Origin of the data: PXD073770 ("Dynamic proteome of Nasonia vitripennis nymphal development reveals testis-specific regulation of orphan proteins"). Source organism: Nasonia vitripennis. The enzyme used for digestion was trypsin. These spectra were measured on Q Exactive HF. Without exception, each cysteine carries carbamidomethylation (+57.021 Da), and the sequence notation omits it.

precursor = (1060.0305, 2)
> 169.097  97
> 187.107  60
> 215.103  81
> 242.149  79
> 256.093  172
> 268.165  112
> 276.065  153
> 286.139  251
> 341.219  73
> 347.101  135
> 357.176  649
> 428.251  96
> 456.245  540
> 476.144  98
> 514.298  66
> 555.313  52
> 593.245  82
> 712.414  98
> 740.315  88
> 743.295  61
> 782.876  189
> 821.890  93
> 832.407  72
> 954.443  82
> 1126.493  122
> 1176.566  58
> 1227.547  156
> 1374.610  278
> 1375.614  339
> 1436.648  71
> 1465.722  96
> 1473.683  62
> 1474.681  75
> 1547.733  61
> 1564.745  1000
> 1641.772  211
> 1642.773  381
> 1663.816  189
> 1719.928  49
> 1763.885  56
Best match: DVAAVVPYQDSFDVFYRK (90%)
Formula: C99H143N23O29
Explained intensity: 52%
Cleavages seen: 7 of 17
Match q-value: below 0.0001
Protein match: Uncharacterized protein (A0A7M7QMN3)
Taxon: Nasonia vitripennis
Precursor neutral mass: 2118.046 Da
Order taken from the database: D1-V2, P7-Q9, D10-D13, V14-K18
Peak assignments:
* 187.107 = a2
* 215.103 = b2
* 242.149 = internal-VAA
* 286.139 = b3
* 341.219 = internal-VAAV
* 357.176 = b4
* 428.251 = a5
* 456.245 = b5
* 555.313 = b6
* 712.414 = y5
* 782.876 = y12++
* 832.407 = y13++
* 1176.566 = y9
* 1564.745 = y12
* 1663.816 = y13
Probable co-eluting peptide: DCAEPAVFTGDTLFSGGCGR/2 at m/z 1058.96, with b2 276.065, b3 347.101, b4 476.144, y6 593.245, y7 740.315, y9 954.443, y11 1126.493, y12 1227.547, y13 1374.610, y14 1473.683, y16 1641.772